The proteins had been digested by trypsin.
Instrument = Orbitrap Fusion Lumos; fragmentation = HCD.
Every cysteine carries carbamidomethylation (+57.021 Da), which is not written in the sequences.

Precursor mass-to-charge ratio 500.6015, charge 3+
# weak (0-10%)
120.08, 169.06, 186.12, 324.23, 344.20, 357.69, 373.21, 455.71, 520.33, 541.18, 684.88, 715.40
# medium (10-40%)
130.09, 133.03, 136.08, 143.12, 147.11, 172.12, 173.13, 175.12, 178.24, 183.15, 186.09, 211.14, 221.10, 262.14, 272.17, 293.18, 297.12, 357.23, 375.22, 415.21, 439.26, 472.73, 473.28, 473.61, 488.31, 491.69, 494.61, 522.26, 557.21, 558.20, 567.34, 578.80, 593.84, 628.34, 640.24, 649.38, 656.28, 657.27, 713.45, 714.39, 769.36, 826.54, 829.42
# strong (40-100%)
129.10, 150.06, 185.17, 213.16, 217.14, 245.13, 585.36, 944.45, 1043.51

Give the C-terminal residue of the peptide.
Lysine (K).

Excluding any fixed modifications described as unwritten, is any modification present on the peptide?
Yes, the peptide has deamidation on N7.

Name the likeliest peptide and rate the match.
{"MLVIVDN(deam)GRQPEK": "99%"}

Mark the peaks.
y1-H2O+ 129.10
y1-NH3+ 130.09
y1+ 147.11
a2+ 217.14
b2+ 245.13
b3+ 344.20
y6++ 357.69
y3+ 373.21
y7++ 415.21
y8++ 472.73
y9++ 522.26
y10++ 578.80
y11++ 628.34
y12++ 684.88
y6+ 714.39
y7+ 829.42
y8+ 944.45
y9+ 1043.51

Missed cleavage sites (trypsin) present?
1 in total, after R9.

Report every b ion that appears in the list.
b2 and b3.

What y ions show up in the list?
y1, y3, y6, y7, y8, y9, y10, y11 and y12.